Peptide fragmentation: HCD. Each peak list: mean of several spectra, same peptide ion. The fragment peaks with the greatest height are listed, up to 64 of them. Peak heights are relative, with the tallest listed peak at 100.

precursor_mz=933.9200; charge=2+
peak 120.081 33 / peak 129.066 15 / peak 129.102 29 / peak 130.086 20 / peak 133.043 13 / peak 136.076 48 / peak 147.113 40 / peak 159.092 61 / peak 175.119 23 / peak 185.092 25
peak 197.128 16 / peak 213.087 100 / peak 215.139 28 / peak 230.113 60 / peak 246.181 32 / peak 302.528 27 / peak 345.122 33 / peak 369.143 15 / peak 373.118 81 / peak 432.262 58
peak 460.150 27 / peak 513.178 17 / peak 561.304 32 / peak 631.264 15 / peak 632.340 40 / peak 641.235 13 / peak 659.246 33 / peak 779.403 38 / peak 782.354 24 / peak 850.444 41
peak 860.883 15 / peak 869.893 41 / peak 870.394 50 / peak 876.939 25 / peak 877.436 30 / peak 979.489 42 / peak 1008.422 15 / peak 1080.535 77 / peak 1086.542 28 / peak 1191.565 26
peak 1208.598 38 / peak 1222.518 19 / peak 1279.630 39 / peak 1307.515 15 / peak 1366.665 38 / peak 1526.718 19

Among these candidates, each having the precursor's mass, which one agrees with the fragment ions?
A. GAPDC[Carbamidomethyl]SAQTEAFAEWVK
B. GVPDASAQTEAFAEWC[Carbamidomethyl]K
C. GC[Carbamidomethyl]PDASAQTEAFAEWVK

Option A: GAPDC[Carbamidomethyl]SAQTEAFAEWVK.

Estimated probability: 0.99
Peak identities: immonium F 120.081, b2 129.066, y1-18 129.102, y1-17 130.086, immonium C(cam) 133.043, y1 147.113, immonium W 159.092, int PD-28 185.092, int PD 213.087, int QT 230.113, y2 246.181, int PDC[Carbamidomethyl] 373.118, y3 432.262, int PDC[Carbamidomethyl]S 460.150, y4 561.304, y5 632.340, b7-18 641.235, b7 659.246, y6 779.403, y7 850.444, y15-18^2 860.883, y15^2 869.893, y15^2+i 870.394, y8 979.489, y9 1080.535, y10-17 1191.565, y10 1208.598, y11 1279.630, y12 1366.665